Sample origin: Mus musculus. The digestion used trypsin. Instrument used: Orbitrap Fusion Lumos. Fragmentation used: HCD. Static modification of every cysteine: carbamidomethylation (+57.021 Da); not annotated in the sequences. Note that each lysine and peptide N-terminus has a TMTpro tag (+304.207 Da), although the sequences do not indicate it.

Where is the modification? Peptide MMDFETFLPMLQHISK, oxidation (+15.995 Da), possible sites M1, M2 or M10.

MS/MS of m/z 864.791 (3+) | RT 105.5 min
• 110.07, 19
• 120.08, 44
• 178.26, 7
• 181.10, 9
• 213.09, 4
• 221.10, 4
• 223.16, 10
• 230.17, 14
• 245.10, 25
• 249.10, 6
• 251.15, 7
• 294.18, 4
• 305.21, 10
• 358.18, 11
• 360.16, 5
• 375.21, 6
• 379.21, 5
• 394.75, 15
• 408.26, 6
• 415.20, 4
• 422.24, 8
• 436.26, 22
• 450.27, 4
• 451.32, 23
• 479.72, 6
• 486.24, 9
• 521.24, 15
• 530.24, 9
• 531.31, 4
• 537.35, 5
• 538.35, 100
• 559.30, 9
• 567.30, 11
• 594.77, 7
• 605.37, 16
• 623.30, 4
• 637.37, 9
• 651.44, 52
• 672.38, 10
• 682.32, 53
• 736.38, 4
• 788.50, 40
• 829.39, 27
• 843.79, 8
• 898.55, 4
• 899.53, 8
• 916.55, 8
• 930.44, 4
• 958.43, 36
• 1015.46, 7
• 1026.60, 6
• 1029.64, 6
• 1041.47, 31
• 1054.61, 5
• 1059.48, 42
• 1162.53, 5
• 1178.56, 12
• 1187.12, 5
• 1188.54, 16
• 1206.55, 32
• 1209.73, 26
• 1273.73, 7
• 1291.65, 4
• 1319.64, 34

The position is M10, as in MMDFETFLPM(ox)LQHISK. Modification at M10 explains b3 at 682.32, b5 at 958.43 and b6 at 1059.48; modification at M2 does not. A fit to b3 at 682.32, b5 at 958.43 and b6 at 1059.48 is obtained with M10 and not with M1.

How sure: 99%
Identified fragments:
- y1, 451.32
- y2, 538.35
- y3, 651.44
- y4, 788.50
- y4++, 394.75
- y5, 916.55
- y6, 1029.64
- y8, 1273.73
- y8++, 637.37
- b1, 436.26
- b2, 567.30
- b3, 682.32
- b4, 829.39
- b5, 958.43
- b6, 1059.48
- b7, 1206.55
- b8, 1319.64
- y5-H2O, 898.55
- y5-NH3, 899.53
- y5-NH3++, 450.27
- y8-CH4SO, 1209.73
- y8-CH4SO++, 605.37
- b6-H2O, 1041.47
- b7-H2O, 1188.54
- a1, 408.26
- a5, 930.44
- a7, 1178.56
- a8, 1291.65
- int HI-CO, 223.16
- int PM(ox), 245.10
- int HI, 251.15
- int LPM(ox), 358.18
- int LQH, 379.21
- int PM(ox)LQ, 486.24
- int PM(ox)LQH, 623.30
- int PM(ox)LQHI, 736.38
- immonium H, 110.07
- immonium F, 120.08
- cleaved tag, 305.21